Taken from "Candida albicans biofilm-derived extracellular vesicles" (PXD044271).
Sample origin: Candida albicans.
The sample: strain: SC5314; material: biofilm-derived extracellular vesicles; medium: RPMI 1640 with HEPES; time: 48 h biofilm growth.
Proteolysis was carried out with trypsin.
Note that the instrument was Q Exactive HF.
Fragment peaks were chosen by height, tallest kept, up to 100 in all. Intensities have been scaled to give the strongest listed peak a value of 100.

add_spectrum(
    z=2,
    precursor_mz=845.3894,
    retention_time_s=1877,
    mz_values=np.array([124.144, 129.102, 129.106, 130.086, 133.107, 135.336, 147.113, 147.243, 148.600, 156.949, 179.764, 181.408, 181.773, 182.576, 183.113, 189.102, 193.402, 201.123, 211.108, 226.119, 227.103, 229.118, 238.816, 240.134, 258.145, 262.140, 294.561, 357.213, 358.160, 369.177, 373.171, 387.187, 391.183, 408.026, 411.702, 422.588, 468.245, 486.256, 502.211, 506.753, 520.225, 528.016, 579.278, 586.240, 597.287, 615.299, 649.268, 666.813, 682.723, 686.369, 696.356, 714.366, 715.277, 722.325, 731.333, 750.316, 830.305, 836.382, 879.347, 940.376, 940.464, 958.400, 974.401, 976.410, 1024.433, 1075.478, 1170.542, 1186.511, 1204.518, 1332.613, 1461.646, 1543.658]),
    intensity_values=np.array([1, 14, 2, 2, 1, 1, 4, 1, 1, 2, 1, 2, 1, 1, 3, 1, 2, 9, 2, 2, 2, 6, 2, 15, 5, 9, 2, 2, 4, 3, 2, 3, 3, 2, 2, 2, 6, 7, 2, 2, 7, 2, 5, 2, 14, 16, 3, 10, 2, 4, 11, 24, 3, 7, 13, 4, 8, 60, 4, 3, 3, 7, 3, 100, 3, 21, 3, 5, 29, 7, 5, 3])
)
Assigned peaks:
* 147.113 = y1 +K
* 262.140 = y2 +D
* 391.183 = y3 +E
* 520.225 = y4 +E
* 649.268 = y5 +E
* 750.316 = y6 +T
* 976.410 = y8 +PE
* 1075.478 = y9 +V
* 1204.518 = y10 +E
* 1332.613 = y11 +K
* 666.813 = y11^2
* 1461.646 = y12 +E
* 731.333 = y12^2
* 229.118 = b2 +EV
* 358.160 = b3 +E
* 486.256 = b4 +K
* 615.299 = b5 +E
* 714.366 = b6 +V
* 940.464 = b8 +PE
* 1170.542 = b10 +TE
* 1543.658 = b13 +EED
* 129.102 = y1-H2O
* 130.086 = y1-NH3
* 373.171 = y3-H2O
* 502.211 = y4-H2O
* 958.400 = y8-H2O
* 1186.511 = y10-H2O
* 722.325 = y12-H2O^2
* 211.108 = b2-H2O
* 468.245 = b4-H2O
* 597.287 = b5-H2O
* 696.356 = b6-H2O
* 201.123 = a2
* 686.369 = a6
* 836.382 = precursor-H2O^2
* 227.103 = int PE
* 240.134 = int EK-H2O
* 258.145 = int EK
* 357.213 = int VEK
* 369.177 = int EKE-H2O
* 387.187 = int EKE
* 715.277 = int PETEEE
Best hit: EVEKEVPETEEEDK
Assignment confidence: 0.99
Modifications: none
Elemental formula: C70H112N16O32
Precursor error: +0.8 ppm
Share of listed intensity explained: 87%
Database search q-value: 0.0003
Protein: Heat shock protein 90 homolog (HSP90, P46598)
Neutral mass: 1688.764 Da
Residues the ladder does not order: E1-V2, P7-E8